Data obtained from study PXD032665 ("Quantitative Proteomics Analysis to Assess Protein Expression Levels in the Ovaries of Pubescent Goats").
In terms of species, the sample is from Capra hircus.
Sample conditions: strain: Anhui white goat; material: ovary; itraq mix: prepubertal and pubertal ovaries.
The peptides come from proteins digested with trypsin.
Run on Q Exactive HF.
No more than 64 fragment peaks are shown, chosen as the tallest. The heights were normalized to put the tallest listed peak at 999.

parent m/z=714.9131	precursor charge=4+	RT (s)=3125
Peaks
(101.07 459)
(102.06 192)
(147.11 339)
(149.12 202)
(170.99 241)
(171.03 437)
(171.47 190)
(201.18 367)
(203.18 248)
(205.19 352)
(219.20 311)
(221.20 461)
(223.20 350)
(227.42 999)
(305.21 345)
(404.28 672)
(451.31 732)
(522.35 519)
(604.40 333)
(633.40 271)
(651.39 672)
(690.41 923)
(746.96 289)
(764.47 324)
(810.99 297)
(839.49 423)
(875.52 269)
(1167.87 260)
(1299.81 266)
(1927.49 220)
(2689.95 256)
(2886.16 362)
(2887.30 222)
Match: [iTRAQ8plex]-VSLLK[iTRAQ8plex]DDLQGAQSEIEAK[iTRAQ8plex]
Estimated probability: 99%
Next best: none
Theoretical neutral mass: 2855.6372 Da
Precursor error: -4.9 ppm
Explained intensity: 52%
Cleavages seen: 10 of 17
Neutral mass: 2855.623 Da
Order not fixed by the main ion series: S2-L3, L4-D7, A11-E14
Fragment assignments: imm. Q at 101.07; imm. E at 102.06; whole tag at 305.21; b1 at 404.28; y1 at 451.31; y2 at 522.35; b3 at 604.40; y3-H2O at 633.40; y3 at 651.39; b7++ at 690.41; b8++ at 746.96; y4 at 764.47; b9++ at 810.99; b10++ at 839.49; y5-H2O at 875.52